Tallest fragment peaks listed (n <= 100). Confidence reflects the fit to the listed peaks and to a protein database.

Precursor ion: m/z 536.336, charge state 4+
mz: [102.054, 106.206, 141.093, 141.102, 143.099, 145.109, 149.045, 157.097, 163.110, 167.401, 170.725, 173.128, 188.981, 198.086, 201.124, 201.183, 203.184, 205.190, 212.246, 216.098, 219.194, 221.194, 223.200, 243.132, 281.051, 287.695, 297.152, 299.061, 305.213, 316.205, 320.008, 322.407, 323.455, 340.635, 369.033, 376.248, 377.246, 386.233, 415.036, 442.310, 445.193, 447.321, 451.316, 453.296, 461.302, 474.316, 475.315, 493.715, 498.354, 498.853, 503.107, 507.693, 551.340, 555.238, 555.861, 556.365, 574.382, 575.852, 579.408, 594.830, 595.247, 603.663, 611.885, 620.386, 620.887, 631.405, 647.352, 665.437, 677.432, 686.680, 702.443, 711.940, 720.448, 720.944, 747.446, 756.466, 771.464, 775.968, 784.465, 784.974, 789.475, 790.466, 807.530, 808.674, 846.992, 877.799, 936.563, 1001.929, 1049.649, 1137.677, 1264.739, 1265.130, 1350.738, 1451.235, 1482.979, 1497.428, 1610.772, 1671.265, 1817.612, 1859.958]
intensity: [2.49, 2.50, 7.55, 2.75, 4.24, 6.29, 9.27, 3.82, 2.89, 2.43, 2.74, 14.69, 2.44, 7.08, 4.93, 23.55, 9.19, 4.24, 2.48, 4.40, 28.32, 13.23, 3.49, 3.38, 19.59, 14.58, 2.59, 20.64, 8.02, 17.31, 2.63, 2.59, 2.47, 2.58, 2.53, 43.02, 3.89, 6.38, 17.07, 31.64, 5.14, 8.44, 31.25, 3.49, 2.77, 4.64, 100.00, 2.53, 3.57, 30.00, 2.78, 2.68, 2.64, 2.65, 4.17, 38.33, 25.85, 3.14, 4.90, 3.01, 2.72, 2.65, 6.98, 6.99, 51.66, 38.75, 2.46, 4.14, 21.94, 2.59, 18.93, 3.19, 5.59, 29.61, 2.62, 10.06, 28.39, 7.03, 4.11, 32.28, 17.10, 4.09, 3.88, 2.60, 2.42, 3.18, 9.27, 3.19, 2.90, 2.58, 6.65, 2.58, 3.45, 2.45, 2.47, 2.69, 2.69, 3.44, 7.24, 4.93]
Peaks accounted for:
| m/z | ion |
|---|---|
| 451.316 | y1 |
| 442.310 | y2++ |
| 498.853 | y3++ |
| 556.365 | y4++ |
| 620.887 | y5++ |
| 677.432 | y6++ |
| 720.944 | y7++ |
| 756.466 | y8++ |
| 784.974 | y9++ |
| 376.248 | b1 |
| 475.315 | b2 |
| 574.382 | b3 |
| 631.405 | b4 |
| 702.443 | b5 |
| 789.475 | b6 |
| 611.885 | y5-H2O++ |
| 711.940 | y7-H2O++ |
| 775.968 | y9-H2O++ |
| 771.464 | b6-H2O |
| 447.321 | a2 |
| 157.097 | VG internal |
| 173.128 | SL-CO internal |
| 198.086 | GAS-H2O internal |
| 201.124 | SL internal |
| 216.098 | GAS internal |
| 243.132 | LE internal |
| 445.193 | SLED internal |
| 790.466 | EDIK(+304.21) internal |
| 102.054 | Imm-E |
| 305.213 | cleaved tag |
| 377.246 | b1 13C |
Putative IDs:
1) (+304.21)-AVVGASLEDIK(+304.21)K(+304.21): 99%
Modifications: an iTRAQ 8-plex tag on the N-terminus, an iTRAQ 8-plex tag on K11 and an iTRAQ 8-plex tag on K12 | Theoretical neutral mass: 2141.3188 Da | Measured neutral mass: 2141.315 Da | Residues the ladder does not order: none

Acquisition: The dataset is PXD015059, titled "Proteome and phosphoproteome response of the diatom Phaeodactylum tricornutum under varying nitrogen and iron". The origin of the sample is Phaeodactylum tricornutum. Recorded for this sample: material: cells; fraction: fraction 1. The measurements were made on LTQ Orbitrap Velos.